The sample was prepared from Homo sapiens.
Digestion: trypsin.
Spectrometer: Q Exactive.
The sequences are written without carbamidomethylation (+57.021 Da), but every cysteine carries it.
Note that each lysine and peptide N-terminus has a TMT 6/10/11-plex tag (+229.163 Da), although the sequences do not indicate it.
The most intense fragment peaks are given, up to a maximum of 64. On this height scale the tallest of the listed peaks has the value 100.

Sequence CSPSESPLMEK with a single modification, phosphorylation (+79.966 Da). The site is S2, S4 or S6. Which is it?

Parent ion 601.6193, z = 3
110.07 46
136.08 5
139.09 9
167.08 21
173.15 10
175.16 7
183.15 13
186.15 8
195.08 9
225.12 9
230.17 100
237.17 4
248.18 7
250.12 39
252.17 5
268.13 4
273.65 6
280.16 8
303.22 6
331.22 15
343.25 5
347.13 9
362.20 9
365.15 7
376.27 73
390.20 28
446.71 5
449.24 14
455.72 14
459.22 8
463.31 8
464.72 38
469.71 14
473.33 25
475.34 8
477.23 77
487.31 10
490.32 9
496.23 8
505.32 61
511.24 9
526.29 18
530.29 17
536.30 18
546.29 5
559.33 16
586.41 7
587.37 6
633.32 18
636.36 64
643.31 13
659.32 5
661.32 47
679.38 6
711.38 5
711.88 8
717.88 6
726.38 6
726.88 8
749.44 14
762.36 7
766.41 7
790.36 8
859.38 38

The observation of b4 at 661.32 and b5 at 790.36 is consistent with S6 and inconsistent with S4. The modification must be on S6, not on S2, to fit b2 at 477.23, b4 at 661.32 and b5 at 790.36. Result: site S6, CSPSES[Phospho]PLMEK.

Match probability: 99%
Peak identities:
ion	m/z
intact tag	230.17
a1	362.20
y1	376.27
b1	390.20
a2	449.24
b2-H2O	459.22
b2	477.23
y2-H2O	487.31
y2	505.32
a3	546.29
a4	633.32
y3	636.36
b4-H2O	643.31
b4	661.32
y4	749.44
a5	762.36
b5	790.36
b6-H3PO4	859.38